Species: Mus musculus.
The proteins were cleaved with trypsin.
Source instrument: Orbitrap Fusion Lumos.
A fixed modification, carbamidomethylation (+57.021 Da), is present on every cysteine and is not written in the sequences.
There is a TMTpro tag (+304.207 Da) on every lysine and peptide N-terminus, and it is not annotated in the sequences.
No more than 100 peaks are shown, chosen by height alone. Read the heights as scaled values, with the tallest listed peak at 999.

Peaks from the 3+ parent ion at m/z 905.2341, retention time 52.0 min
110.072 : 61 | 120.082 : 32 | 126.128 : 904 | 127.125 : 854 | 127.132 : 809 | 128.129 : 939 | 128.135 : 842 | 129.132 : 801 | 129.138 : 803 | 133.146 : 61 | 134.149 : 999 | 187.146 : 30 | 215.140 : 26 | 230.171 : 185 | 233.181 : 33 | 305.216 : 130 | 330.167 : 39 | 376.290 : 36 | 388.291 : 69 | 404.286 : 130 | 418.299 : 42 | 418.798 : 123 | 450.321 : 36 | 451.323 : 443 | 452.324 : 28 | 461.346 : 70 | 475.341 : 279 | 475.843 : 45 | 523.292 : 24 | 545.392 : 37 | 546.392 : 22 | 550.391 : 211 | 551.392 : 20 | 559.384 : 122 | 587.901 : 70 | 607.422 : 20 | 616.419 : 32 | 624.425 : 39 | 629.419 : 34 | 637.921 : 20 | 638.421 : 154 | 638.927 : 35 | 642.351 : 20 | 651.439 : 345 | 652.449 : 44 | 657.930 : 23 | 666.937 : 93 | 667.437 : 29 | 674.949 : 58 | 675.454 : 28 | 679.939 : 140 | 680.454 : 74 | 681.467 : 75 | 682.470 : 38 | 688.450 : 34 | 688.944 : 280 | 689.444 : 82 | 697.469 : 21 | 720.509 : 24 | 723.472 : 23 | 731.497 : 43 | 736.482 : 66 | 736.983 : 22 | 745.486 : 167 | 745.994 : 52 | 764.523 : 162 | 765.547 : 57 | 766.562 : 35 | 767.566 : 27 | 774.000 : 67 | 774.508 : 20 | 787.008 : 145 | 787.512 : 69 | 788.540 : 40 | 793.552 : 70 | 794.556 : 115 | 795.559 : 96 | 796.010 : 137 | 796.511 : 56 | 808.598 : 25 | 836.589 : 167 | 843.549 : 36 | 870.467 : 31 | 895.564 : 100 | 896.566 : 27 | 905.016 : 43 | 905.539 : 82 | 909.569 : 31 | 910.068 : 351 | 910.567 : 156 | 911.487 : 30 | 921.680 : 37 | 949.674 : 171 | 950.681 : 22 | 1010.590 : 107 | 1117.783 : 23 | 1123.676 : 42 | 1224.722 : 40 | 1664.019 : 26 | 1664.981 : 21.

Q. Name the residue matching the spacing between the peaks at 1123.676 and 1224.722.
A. The gap amounts to 101.046; the matching residue is threonine (T) at residue mass 101.048.

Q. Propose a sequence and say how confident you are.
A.
* VKIPAGTTLTLDMLTVK, almost certain, 99%

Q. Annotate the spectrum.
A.
| m/z | ion |
|---|---|
| 134.149 | reporter |
| 128.129 | reporter |
| 126.128 | reporter |
| 127.125 | reporter |
| 128.135 | reporter |
| 127.132 | reporter |
| 129.138 | reporter |
| 129.132 | reporter |
| 451.323 | y1 |
| 910.068 | b12²⁺ |
| 651.439 | y3 |
| 688.944 | b8²⁺ |
| 475.341 | b3²⁺ |
| 550.391 | y2 |
| 949.674 | b3 |
| 745.486 | b9²⁺ |
| 836.589 | b2 |
| 764.523 | y4 |
| 910.567 | b12²⁺+i |
| 638.421 | b7²⁺ |
| 787.008 | b10-H2O²⁺ |
| 679.939 | b8-H2O²⁺ |
| 796.010 | b10²⁺ |
| 404.286 | b1 |
| 305.216 | intact tag |
| 418.798 | b2²⁺ |
| 559.384 | b5²⁺ |
| 1010.590 | y6 |
| 895.564 | y5 |
| 689.444 | b8²⁺+i |
| 587.901 | b6²⁺ |
| 787.512 | b10-H2O²⁺+i |
| 736.482 | b9-H2O²⁺ |
| 133.146 | reporter |
| 796.511 | b10²⁺+i |
| 745.994 | b9²⁺+i |
| 475.843 | b3²⁺+i |
| 652.449 | y3+i |
| 1123.676 | y7 |
| 1224.722 | y8 |
| 330.167 | int. TLD |
| 921.680 | a3 |
| 843.549 | b11-H2O²⁺ |
| 376.290 | a1 |
| 638.927 | b7²⁺+i |
| 629.419 | b7-H2O²⁺ |
| 187.146 | int. TL-CO |
| 452.324 | y1+i |
| 896.566 | y5+i |
| 215.140 | int. TL |
| 808.598 | a2 |
| 736.983 | b9-H2O²⁺+i |
| 950.681 | b3+i |
| 546.392 | int. KI |
| 551.392 | y2+i |